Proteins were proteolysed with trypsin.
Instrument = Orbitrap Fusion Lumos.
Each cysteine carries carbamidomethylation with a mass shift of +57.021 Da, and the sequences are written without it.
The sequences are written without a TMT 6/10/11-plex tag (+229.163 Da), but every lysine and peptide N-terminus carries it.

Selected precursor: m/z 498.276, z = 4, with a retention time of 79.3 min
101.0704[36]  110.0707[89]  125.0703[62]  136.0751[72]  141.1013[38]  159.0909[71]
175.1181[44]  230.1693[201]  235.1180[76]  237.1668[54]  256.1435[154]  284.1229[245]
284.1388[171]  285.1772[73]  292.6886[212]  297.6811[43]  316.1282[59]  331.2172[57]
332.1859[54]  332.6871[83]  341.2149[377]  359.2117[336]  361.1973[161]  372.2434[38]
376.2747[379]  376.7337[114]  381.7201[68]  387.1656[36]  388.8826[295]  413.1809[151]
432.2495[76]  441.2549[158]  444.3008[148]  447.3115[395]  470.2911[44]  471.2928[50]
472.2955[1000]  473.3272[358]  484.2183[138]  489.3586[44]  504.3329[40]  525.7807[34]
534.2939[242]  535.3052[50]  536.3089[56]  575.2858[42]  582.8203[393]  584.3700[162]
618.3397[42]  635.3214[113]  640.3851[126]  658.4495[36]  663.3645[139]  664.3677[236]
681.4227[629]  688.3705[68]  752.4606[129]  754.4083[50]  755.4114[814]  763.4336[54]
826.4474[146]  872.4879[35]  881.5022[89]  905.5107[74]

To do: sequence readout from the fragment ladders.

Precursor record: m/z 498.276 | charge 4+ | neutral mass 1989.075 Da.

Start at 19.018 (water plus a proton) and follow the y series from the C-terminus:
y1 376.2747: +357.2569 = K(+229.16)
y2 447.3115: +71.0368 = A
y3 584.3700: +137.0585 = H
y4 681.4227: +97.0527 = P
y5 752.4606: +71.0379 = A
y6 881.5022: +129.0416 = E
Mass difference, last y ion to MH+: 1108.58 = a stretch of undetermined residues

b ions in order from the N-terminus, measured from a proton (1.007):
b1 359.2117: +358.2044 = E with the terminal +229.16
b2 472.2955: +113.0838 = L/I
b4 640.3851: +168.0896 = perhaps A + P (order unknown)
b5 755.4114: +115.0263 = D
b6 826.4474: +71.0360 = A

From b 826.4474, y 881.5022 and the neutral mass: 283.14 = perhaps P + W (order unknown)

The steps fix EL<gap 168.0896>DA<gap 283.14>EAPHAK, where a mass stands for residues that they leave open. Each L may be isoleucine.

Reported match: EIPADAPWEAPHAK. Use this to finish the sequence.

168.0896 = PA (calculated 168.090)
283.14 = PW (calculated 283.132)
The peptide's calculated mass is 1989.073 Da.

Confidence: confident
Interpreted peaks: y1 at 376.2747; y2 at 447.3115; y3 at 584.3700; y3 2+ at 292.6886; y4 at 681.4227; y4 2+ at 341.2149; y5 at 752.4606; y5 2+ at 376.7337; y6 at 881.5022; y6 2+ at 441.2549; y7 2+ at 534.2939; y8 2+ at 582.8203; y8 3+ at 388.8826; y9 2+ at 618.3397; b1 at 359.2117; b2 at 472.2955; b4 at 640.3851; b5 at 755.4114; b6 at 826.4474; y6-H2O 2+ at 432.2495; y7-NH3 2+ at 525.7807; a1 at 331.2172; a2 at 444.3008; internal-PH at 235.1180; internal-PW-CO at 256.1435; internal-PAD at 284.1229; internal-PW at 284.1388; internal-WE at 316.1282; internal-WEA at 387.1656; internal-PWE at 413.1809; internal-APWE at 484.2183; immonium H at 110.0707; immonium W at 159.0909; tag ion at 230.1693